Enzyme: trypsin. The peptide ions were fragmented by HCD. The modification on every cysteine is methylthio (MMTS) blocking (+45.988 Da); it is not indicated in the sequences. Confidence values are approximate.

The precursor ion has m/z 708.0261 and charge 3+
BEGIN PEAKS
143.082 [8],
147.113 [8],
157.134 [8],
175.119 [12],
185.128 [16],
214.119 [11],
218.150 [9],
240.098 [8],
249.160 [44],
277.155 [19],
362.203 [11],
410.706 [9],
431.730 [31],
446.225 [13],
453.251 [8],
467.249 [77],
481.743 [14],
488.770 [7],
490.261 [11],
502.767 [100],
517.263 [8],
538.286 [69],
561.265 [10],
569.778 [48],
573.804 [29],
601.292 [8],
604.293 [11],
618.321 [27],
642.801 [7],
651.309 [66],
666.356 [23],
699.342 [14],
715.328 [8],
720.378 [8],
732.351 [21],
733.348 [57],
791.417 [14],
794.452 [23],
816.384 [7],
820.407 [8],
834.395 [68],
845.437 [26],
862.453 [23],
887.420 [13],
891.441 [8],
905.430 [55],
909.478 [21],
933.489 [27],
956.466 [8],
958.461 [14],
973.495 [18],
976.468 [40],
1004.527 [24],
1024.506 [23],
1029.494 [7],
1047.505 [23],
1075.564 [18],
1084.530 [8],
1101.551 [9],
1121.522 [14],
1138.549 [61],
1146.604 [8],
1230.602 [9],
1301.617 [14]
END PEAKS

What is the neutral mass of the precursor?
First m/z − 1.00728, then × 3: 2121.056 Da.

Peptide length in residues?
23 residues long.

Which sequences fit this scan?
#1 LAQQHAAAAAAAAAATN[Deamidated]QQGSAK (confidence 98%)

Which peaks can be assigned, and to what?
ion	m/z
b11²⁺	502.767
b10²⁺	467.249
b12²⁺	538.286
y8	834.395
y7	733.348
y9	905.430
y10	976.468
b9²⁺	431.730
b13²⁺	573.804
y6	618.321
b10	933.489
b11	1004.527
b9	862.453
y11	1047.505
b12	1075.564
b2	185.128
y10-H2O	958.461
b8	791.417
y9-H2O	887.420
y4	362.203
y5	490.261
internal-AAA	214.119
y2	218.150
internal-AA	143.082
b7	720.378
a2	157.134
b13	1146.604
y6-NH3	601.292
y1	147.113
y11-H2O	1029.494
y8-H2O	816.384

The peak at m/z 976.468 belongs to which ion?
The identity of the m/z 976.468 peak is y10: the last 10 residues (AATNQQGSAK), charge 1+.

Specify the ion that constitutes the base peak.
The ion b11²⁺ gives the peak at m/z 502.767; it corresponds to the first 11 residues (LAQQHAAAAAA), charge 2+.

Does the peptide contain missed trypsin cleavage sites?
It has none.

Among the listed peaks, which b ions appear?
b2, b7, b8, b9, b10, b11, b12 and b13.